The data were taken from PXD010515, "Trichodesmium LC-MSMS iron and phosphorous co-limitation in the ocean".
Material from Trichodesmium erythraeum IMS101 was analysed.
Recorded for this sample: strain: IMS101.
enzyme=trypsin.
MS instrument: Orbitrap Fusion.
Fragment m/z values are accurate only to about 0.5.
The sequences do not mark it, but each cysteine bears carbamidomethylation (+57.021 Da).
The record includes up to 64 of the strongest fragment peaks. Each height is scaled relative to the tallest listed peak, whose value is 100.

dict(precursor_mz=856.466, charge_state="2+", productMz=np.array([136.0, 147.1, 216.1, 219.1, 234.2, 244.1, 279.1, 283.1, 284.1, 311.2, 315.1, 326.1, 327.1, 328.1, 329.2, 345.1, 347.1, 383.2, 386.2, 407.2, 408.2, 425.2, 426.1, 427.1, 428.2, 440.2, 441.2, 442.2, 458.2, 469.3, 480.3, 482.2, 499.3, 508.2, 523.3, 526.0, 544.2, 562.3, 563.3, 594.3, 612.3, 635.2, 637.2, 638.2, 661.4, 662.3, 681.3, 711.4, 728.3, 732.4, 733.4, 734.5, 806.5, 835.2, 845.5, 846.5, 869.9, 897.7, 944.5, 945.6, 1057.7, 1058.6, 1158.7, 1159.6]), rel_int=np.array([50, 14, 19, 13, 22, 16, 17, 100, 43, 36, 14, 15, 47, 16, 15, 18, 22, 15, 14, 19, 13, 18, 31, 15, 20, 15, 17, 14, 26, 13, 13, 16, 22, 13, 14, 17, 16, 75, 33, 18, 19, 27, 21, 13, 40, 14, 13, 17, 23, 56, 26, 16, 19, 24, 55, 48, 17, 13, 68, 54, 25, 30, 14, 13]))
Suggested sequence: FYDQTIVLAVSQLSK
Conf.: 99%
Molecular formula: C79H126N18O24; Calculated monoisotopic mass: 1710.9192 Da; Residues the ladder does not order: F1-Y2, S11-Q12
Peak annotations:
y1: 147.1
y2: 234.2
y3: 347.1
y5: 562.3
y6: 661.4
y7: 732.4
y8: 845.5
y9: 944.5
y10: 1057.7
y11: 1158.7
b2: 311.2
b3: 426.1
y2-H2O: 216.1
y4-NH3: 458.2
b5-H2O: 637.2
a2: 283.1
imm(Y): 136.0
y5 isotope: 563.3
y6 isotope: 662.3
y7 isotope: 733.4